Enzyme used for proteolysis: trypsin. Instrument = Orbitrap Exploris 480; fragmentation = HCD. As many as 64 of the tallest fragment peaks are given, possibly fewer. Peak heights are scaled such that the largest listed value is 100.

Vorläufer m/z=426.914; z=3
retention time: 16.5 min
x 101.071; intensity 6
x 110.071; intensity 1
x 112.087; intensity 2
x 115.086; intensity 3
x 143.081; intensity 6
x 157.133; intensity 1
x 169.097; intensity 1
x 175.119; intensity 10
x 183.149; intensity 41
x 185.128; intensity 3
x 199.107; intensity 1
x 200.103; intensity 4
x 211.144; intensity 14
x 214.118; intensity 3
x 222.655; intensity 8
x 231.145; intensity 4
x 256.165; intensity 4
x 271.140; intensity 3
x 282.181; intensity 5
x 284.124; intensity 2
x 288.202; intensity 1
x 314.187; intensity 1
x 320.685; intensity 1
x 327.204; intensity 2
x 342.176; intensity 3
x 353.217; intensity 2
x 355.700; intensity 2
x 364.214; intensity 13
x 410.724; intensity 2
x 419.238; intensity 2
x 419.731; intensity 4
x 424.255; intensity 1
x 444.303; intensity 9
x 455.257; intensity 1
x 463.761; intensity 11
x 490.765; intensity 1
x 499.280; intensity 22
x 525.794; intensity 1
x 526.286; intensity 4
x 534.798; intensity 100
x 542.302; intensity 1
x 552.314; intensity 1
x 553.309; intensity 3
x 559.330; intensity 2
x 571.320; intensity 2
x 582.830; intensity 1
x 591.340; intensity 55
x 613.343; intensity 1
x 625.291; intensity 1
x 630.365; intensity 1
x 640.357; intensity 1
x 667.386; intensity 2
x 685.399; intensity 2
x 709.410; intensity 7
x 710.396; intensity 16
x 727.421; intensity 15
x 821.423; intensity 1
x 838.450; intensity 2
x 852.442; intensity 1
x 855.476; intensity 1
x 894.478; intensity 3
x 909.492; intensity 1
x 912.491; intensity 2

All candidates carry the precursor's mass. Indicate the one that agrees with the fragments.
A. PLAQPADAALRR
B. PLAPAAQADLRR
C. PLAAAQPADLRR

Answer: C
Totals of matched b and y ions: 8 for A, 10 for B and 17 for C.

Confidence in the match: 99%
Fragment ions:
| m/z | ion |
|---|---|
| 534.798 | y10²⁺ |
| 591.340 | y11²⁺ |
| 183.149 | a2 |
| 499.280 | y9²⁺ |
| 710.396 | y6-NH3 |
| 727.421 | y6 |
| 211.144 | b2 |
| 364.214 | y6²⁺ |
| 463.761 | y8²⁺ |
| 175.119 | y1 |
| 444.303 | y3 |
| 222.655 | y3²⁺ |
| 709.410 | y6-H2O |
| 101.071 | Q immonium |
| 143.081 | AA internal |
| 282.181 | b3 |
| 200.103 | AQ internal |
| 419.731 | y7-NH3²⁺ |
| 526.286 | y10-NH3²⁺ |
| 256.165 | LAA internal |
| 342.176 | AAAQ internal |
| 185.128 | LA internal |
| 214.118 | AAA internal |
| 553.309 | PADLR internal |
| 271.140 | AAQ internal |
| 115.086 | AA-CO internal |
| 838.450 | y7-NH3 |
| 355.700 | y6-NH3²⁺ |
| 327.204 | LAAA internal |
| 419.238 | y7-H2O²⁺ |
| 353.217 | b4 |
| 284.124 | PAD internal |
| 559.330 | y4 |
| 112.087 | R-NH3 immonium |
| 157.133 | LA-CO internal |
| 909.492 | y8-NH3 |
| 490.765 | y9-NH3²⁺ |
| 582.830 | y11-NH3²⁺ |
| 169.097 | PA internal |
| 630.365 | y5 |
| 424.255 | b5 |
| 552.314 | b6 |
| 525.794 | y10-H2O²⁺ |
| 855.476 | y7 |
| 542.302 | y4-NH3 |
| 613.343 | y5-NH3 |